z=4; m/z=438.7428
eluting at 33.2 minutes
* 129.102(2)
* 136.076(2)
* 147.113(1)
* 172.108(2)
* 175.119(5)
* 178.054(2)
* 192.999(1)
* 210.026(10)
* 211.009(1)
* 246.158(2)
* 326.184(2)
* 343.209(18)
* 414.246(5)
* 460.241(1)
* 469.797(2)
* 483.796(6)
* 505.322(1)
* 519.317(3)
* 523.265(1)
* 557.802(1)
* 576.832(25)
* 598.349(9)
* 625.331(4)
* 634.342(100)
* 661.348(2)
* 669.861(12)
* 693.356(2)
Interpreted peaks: y1 at 175.119, y2 at 246.158, y3 at 343.209, y3^2 at 172.108, y4 at 414.246, b9^2 at 483.796, b10^2 at 519.317, b11^2 at 576.832, b12^2 at 634.342, b13^2 at 669.861, y3-NH3 at 326.184, b12-H2O^2 at 625.331, b13-NH3^2 at 661.348
Proposed peptides:
#1 GRVVVRVAEADDAAPAR 99%
Theoretical neutral mass: 1750.9438 Da
Precursor error: -1.0 ppm
Explained intensity: 83%
Bond coverage: 8 of 16
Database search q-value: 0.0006
Protein: Enoyl reductase (ER) domain-containing protein (CHLRE_06g297400v5, A0A2K3DQP6)
Protein positions: 331-347
Taxon: Chlamydomonas reinhardtii
Neutral mass: 1750.942 Da

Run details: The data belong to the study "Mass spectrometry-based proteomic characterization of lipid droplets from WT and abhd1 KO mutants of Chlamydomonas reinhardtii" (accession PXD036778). The biological source of the sample is Chlamydomonas reinhardtii. The proteins were cleaved with trypsin. The instrument used was Q Exactive HF.